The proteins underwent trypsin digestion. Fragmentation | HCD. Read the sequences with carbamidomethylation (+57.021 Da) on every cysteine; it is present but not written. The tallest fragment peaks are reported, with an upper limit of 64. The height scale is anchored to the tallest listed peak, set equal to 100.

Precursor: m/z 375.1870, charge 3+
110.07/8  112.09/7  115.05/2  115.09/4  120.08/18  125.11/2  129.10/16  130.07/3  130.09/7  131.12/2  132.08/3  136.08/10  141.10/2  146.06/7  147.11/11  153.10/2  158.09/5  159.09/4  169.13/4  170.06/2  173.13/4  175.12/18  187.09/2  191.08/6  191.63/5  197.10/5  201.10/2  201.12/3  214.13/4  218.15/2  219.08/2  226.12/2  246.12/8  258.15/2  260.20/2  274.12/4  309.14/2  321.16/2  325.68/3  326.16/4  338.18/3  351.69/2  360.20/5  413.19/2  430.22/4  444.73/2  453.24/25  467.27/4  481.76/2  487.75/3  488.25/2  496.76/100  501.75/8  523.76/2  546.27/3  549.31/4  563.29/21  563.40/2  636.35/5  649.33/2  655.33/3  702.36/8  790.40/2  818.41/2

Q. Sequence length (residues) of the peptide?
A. Number of residues: 8.

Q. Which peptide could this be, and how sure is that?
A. MSWRPQYR
Est. probability: 0.99
Alternatives: none

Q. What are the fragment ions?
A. 112.09 Imm-R-NH3, 136.08 Imm-Y, 158.09 y1-NH3, 159.09 Imm-W, 175.12 y1, 191.08 a2, 219.08 b2, 226.12 PQ internal, 246.12 SW-CO internal, 274.12 SW internal, 321.16 y2-NH3, 338.18 y2, 351.69 y5-NH3++, 360.20 y5++, 430.22 SWR internal, 444.73 y6-NH3++, 453.24 y6++, 487.75 y7-H2O++, 488.25 y7-NH3++, 496.76 y7++, 546.27 y4-NH3, 563.29 y4, 702.36 y5-NH3

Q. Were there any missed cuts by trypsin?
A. No.

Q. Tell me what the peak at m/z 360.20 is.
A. m/z 360.20 is identified as y5++, representing the last 5 residues (RPQYR), charge 2+.